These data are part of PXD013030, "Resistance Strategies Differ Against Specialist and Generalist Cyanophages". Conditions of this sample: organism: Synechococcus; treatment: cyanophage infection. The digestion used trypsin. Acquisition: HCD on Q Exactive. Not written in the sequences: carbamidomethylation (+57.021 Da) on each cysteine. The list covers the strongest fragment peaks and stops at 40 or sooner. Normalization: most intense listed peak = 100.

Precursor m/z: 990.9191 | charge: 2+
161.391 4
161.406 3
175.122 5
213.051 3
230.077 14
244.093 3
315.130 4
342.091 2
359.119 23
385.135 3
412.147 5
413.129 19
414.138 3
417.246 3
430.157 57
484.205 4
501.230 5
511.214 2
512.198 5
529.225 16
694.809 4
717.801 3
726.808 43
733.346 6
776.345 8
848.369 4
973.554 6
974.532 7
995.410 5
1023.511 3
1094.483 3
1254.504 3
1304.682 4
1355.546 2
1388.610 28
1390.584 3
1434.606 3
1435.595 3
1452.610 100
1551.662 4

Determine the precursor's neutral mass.
1979.824 Da. Working: subtract the proton mass 1.00728 from the m/z, then multiply by 2.

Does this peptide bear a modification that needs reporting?
Yes. To be listed: oxidation on M10.

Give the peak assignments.
175.122 -> y1 | 417.246 -> y3 | 733.346 -> y6 | 848.369 -> y7 | 995.410 -> y8 | 1094.483 -> y9 | 1254.504 -> y10 | 1355.546 -> y11 | 1452.610 -> y12 | 726.808 -> y12++ | 1551.662 -> y13 | 776.345 -> y13++ | 230.077 -> b2 | 359.119 -> b3 | 430.157 -> b4 | 529.225 -> b5 | 1388.610 -> y12-CH4SO | 1434.606 -> y12-H2O | 1435.595 -> y12-NH3 | 694.809 -> y12-CH4SO++ | 717.801 -> y12-H2O++ | 213.051 -> b2-NH3 | 342.091 -> b3-NH3 | 412.147 -> b4-H2O | 413.129 -> b4-NH3 | 511.214 -> b5-H2O | 512.198 -> b5-NH3 | 501.230 -> a5 | 244.093 -> internal NE | 315.130 -> internal NEA

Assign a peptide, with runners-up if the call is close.
DNEAVPTCVM(ox)DSNDLER (confidence 0.99)

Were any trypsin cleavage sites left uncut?
Missed sites: 0.

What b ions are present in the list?
b2, b3, b4 and b5.

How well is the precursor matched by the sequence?
The calculated m/z comes out at 990.9173, for an error of +1.8 ppm.